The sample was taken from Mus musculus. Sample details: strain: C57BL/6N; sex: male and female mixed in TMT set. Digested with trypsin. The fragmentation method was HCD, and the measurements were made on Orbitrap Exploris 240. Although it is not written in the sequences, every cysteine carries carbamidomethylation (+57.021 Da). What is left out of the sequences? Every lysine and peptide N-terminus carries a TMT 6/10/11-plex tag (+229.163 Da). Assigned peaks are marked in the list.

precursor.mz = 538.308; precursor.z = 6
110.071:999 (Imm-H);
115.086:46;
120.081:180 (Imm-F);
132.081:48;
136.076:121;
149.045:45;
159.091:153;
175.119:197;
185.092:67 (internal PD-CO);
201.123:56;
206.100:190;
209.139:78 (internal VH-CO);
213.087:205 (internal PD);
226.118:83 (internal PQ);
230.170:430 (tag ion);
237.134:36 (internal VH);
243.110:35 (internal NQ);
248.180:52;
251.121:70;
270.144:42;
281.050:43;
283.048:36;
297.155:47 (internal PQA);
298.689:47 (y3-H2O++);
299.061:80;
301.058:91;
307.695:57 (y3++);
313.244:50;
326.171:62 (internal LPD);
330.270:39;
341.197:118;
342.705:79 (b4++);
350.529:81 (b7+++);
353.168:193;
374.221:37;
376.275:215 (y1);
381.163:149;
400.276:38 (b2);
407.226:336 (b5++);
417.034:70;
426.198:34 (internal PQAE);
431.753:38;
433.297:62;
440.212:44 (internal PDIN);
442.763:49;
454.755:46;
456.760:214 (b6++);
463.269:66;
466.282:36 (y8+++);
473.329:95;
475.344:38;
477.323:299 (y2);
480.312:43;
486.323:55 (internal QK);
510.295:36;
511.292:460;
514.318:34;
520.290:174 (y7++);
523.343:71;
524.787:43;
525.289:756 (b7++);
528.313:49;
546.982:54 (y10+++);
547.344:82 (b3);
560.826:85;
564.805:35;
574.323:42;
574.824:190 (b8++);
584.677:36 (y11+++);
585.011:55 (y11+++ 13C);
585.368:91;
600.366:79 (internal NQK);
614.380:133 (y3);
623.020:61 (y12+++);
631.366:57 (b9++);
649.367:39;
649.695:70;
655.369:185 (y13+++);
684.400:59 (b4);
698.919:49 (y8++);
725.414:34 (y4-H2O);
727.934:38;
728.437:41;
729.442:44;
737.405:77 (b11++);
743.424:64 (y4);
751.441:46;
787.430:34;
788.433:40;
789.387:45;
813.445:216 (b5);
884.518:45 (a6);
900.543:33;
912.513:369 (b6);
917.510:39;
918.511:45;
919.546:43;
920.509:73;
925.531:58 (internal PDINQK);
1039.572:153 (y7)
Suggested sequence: LGFHEVHVLPDINQKPQAEHTK
Chance of being right: 99%
Could also be: nothing close
Mods: only the fixed ones
Calculated monoisotopic mass: 3223.8075 Da
Cleavages seen: 17 of 21
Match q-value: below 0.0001
Taxon: Mus musculus
Neutral mass: 3223.804 Da
Stretches of unproven order: L1-G2, N13-Q14, P16-A18